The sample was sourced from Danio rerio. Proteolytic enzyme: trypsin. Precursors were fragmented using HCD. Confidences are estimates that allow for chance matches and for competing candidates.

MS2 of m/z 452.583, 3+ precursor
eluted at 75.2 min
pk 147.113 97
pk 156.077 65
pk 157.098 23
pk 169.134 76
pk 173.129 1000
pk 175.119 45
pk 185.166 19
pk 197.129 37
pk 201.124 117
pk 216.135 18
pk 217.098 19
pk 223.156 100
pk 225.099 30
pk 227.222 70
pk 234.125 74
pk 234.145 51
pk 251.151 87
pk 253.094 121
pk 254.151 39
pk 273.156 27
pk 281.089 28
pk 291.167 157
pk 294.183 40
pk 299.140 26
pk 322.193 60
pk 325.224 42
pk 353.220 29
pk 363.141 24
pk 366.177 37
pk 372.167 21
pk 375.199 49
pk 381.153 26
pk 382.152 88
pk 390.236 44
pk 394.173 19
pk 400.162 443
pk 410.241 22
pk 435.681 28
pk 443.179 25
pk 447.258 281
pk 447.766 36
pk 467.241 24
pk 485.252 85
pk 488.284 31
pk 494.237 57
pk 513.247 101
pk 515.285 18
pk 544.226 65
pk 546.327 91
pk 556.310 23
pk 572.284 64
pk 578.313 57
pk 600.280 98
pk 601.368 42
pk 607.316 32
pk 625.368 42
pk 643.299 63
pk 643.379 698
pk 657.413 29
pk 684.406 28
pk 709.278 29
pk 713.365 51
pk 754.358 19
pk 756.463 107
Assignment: SLFDHIPVGVGSK (confident)
Modified residues: none | Monoisotopic mass: 1354.7245 Da | Explained intensity: 77% | Cleavages seen: 9 of 12 | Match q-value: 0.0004 | Protein's organism: Danio rerio | Termini: one end was not made by the enzyme
Explained peaks: y1 = 147.113, internal VG = 157.098, internal PV-CO = 169.134, a2 = 173.129, internal PV = 197.129, b2 = 201.124, y2-H2O = 216.135, internal HI-CO = 223.156, internal DH-CO = 225.099, y2 = 234.145, internal HI = 251.151, internal DH = 253.094, internal PVG = 254.151, y3-H2O = 273.156, y3 = 291.167, y7^2+ = 322.193, internal PVGV = 353.220, internal DHI = 366.177, y4 = 390.236, internal FDH = 400.162, internal PVGVG = 410.241, y5 = 447.258, internal LFDH = 513.247, y6 = 546.327, a5 = 572.284, y11^2+ = 578.313, b5 = 600.280, y7-H2O = 625.368, y7 = 643.379, b6 = 713.365, y8 = 756.463